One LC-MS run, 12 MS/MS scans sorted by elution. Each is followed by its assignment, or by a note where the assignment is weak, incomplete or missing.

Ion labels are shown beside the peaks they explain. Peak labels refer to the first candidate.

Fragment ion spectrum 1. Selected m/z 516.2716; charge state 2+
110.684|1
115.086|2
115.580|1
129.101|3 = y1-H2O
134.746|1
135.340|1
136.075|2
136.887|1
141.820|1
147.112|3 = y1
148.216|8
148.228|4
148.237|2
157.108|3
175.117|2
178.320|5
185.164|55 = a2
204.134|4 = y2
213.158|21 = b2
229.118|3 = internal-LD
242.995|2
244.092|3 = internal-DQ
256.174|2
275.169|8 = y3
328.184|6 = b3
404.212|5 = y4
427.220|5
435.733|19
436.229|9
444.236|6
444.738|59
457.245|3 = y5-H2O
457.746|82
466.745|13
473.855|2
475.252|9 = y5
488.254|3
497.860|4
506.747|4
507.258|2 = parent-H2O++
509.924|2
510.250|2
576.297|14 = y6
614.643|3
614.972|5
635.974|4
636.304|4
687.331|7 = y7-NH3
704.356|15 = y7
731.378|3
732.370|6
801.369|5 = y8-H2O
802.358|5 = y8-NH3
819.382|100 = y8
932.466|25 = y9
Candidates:
  VLDQTAEAGK | 0.99
Mods: none
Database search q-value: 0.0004
Neutral mass: 1030.529 Da

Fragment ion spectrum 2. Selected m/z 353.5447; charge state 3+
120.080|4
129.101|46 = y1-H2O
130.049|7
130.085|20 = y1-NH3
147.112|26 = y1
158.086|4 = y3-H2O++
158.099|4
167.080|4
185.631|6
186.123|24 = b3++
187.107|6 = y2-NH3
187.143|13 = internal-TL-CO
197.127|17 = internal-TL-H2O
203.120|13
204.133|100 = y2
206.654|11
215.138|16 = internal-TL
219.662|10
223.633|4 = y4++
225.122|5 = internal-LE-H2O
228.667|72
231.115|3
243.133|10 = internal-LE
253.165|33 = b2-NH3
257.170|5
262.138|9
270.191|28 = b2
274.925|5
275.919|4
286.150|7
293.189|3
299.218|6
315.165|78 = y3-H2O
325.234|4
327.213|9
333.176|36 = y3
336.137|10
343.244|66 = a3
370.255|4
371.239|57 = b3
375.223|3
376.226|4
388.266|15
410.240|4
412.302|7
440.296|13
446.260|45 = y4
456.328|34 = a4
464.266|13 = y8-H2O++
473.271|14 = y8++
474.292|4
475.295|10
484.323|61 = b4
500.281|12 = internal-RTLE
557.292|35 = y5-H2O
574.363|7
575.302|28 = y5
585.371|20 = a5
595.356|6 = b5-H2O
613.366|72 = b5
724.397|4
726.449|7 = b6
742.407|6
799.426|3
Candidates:
  IRTLELEGK | 0.50
  IRTIELEGK | 0.50
The sequence fits with Ile and with Leu.
Neutral mass: 1057.612 Da

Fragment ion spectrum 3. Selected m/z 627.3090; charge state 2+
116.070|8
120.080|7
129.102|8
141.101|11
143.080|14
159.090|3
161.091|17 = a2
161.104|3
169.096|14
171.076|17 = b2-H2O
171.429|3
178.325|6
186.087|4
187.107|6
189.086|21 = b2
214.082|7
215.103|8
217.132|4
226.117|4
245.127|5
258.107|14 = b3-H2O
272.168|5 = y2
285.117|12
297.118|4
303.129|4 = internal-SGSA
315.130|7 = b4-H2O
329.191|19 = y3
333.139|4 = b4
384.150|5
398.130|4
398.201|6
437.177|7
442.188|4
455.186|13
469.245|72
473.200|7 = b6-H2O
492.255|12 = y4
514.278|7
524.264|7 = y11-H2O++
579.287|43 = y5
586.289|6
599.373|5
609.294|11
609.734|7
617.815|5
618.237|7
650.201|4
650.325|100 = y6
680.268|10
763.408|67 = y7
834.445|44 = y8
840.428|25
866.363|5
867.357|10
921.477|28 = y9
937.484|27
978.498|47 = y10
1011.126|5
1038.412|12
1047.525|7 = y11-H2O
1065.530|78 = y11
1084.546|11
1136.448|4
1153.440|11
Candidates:
  STSGSALASYGPR | 0.99
Mods: none
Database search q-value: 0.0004
Neutral mass: 1252.603 Da

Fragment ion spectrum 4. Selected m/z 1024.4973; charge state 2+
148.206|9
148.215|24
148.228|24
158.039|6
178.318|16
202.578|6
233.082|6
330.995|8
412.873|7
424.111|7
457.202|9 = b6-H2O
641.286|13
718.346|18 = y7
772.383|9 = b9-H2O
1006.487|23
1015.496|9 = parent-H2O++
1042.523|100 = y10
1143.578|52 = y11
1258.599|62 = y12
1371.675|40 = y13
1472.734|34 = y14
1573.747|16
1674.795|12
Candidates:
  GSSAATTTLDTPNLSASNSPR | 0.90
Mods: none
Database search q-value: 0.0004
Neutral mass: 2046.980 Da

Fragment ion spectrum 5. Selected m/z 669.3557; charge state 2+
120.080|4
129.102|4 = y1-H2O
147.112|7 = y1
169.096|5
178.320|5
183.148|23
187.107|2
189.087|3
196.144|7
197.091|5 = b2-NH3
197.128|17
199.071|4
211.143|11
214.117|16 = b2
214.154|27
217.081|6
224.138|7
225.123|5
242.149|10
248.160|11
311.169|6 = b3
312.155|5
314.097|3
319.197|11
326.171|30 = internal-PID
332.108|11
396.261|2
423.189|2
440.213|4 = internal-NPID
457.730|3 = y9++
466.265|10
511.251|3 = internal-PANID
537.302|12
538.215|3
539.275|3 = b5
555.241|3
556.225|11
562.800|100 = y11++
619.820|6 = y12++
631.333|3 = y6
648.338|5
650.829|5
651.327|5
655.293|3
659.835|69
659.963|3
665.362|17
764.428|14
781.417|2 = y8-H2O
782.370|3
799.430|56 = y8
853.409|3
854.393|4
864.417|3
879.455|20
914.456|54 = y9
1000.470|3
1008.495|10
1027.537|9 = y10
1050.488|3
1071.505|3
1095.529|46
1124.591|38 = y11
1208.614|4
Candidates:
  VNPIDPANIDAAK | 0.99
Mods: none
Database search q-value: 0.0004
Neutral mass: 1336.697 Da
Likely co-fragmented peptide: QLSEDVQAFATK, charge 2, m/z 668.84; its peaks: 242.149 b2 | 248.160 y2 | 319.197 y3 | 466.265 y4 | 537.302 y5 | 665.362 y6 | 764.428 y7 | 879.455 y8 | 1008.495 y9 | 1095.529 y10 | 1208.614 y11

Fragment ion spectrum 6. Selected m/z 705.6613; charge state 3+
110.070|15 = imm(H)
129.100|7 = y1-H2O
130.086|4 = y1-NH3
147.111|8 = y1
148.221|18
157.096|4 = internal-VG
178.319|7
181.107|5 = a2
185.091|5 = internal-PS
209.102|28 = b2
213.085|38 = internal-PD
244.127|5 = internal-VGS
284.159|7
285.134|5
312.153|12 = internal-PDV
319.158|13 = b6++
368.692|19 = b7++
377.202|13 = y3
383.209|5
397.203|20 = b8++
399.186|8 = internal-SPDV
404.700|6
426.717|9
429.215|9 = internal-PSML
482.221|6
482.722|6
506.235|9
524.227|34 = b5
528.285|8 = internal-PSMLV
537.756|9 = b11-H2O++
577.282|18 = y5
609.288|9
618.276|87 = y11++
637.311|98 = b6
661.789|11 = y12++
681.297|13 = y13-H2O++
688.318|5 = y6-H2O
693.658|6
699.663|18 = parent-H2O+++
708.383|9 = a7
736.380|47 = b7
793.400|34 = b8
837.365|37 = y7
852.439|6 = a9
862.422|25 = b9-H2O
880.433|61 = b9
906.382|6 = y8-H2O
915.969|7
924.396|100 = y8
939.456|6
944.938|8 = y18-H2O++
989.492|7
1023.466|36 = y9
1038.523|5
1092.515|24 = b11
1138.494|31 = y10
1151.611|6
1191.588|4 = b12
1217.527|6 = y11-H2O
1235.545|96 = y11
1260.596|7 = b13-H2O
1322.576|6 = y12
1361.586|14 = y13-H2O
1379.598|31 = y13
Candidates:
  HAPSMLVGSPDVSMEAETEK | 0.99
Mods: none
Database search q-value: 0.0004
Neutral mass: 2113.962 Da

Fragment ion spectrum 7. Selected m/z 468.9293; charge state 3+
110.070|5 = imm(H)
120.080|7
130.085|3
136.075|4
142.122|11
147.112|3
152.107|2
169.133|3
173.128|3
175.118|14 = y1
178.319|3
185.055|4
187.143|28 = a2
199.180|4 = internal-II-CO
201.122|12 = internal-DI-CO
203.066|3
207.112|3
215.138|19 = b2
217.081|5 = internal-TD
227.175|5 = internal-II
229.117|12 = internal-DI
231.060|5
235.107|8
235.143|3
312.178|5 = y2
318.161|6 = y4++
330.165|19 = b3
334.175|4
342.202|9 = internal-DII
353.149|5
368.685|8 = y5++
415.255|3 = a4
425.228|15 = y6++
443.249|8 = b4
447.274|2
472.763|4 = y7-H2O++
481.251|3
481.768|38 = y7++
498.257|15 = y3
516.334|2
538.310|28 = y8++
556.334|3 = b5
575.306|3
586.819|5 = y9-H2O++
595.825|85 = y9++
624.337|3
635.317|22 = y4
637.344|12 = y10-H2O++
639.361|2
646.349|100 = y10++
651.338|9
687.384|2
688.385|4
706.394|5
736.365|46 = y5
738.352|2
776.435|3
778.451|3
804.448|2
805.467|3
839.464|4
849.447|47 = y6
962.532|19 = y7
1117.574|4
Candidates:
  ITDIILTHWHR | 0.99
Mods: none
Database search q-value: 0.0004
Neutral mass: 1403.766 Da

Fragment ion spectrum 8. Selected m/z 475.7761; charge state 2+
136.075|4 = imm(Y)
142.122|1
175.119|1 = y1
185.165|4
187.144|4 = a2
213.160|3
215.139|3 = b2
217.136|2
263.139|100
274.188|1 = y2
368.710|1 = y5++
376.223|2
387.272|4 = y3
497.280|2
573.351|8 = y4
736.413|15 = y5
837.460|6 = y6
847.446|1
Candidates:
  LTYWLVR | 0.99
Mods: none
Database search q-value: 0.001
Neutral mass: 949.538 Da

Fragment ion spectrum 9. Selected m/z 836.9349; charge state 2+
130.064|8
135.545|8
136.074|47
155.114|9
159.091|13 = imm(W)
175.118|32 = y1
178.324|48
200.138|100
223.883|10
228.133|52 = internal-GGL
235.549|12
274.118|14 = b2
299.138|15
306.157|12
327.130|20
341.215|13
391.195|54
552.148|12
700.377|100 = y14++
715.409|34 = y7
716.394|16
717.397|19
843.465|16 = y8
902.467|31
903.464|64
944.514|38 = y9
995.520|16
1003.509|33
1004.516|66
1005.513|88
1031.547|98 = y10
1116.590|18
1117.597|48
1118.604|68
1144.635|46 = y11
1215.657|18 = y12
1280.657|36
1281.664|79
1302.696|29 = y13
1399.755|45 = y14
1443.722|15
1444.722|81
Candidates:
  WSPSALSTQGGLEIAR | 0.99
Mods: none
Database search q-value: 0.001
Neutral mass: 1671.855 Da

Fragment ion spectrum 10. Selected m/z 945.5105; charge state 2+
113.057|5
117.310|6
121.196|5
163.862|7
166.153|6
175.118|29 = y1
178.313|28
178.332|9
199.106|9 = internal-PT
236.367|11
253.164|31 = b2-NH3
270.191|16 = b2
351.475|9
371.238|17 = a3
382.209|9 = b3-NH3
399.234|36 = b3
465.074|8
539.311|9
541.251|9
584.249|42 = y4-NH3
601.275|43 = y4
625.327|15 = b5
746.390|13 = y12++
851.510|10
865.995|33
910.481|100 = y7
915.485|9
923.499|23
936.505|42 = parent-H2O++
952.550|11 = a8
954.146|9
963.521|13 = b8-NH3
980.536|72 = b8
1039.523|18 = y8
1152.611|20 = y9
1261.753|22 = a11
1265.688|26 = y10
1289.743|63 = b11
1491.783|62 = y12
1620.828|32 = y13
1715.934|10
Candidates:
  IREPELLEPLVPTC[Nethylmaleimide]R | 0.99
Mods: N-ethylmaleimide on C14
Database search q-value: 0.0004
Neutral mass: 1889.006 Da

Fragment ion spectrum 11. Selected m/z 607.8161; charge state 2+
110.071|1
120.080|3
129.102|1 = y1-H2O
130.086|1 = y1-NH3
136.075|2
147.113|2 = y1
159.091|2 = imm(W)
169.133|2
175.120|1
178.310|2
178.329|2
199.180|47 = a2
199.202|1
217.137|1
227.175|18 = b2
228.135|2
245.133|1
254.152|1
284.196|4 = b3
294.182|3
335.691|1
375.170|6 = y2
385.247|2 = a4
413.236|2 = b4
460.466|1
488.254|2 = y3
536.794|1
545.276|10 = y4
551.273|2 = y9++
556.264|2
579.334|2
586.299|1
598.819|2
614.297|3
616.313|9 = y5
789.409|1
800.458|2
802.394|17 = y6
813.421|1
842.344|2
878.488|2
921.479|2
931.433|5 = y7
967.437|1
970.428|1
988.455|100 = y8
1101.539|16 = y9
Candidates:
  LLGEWAGLC[Nethylmaleimide]K | 0.99
Mods: N-ethylmaleimide on C9
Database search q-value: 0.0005
Neutral mass: 1213.618 Da

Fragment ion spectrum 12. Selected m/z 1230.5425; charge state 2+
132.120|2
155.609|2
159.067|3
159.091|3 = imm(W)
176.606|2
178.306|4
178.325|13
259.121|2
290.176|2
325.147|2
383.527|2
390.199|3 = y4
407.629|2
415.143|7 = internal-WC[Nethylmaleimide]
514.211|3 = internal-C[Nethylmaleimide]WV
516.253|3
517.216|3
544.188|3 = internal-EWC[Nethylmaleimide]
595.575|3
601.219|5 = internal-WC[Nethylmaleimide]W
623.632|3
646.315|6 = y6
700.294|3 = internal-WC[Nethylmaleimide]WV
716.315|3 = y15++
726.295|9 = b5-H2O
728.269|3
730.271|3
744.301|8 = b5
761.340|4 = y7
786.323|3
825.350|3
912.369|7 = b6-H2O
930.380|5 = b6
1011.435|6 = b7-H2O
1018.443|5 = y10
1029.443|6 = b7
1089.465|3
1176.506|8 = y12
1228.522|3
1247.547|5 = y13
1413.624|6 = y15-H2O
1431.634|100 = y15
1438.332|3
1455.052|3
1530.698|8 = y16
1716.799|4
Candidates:
  SIEWC[Nethylmaleimide]WVPSASAGEADQQGEGK | 0.99
Mods: N-ethylmaleimide on C5
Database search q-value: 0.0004
Neutral mass: 2459.070 Da

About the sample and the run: Species listed for the study: Yarrowia lipolytica and Rhodotorula toruloides. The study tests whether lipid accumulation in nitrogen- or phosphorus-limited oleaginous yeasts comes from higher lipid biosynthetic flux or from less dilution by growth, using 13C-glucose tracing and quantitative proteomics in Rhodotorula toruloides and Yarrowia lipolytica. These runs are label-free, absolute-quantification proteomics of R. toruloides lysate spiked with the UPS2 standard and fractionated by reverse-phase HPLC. Cleaved with trypsin. Fragmentation | HCD.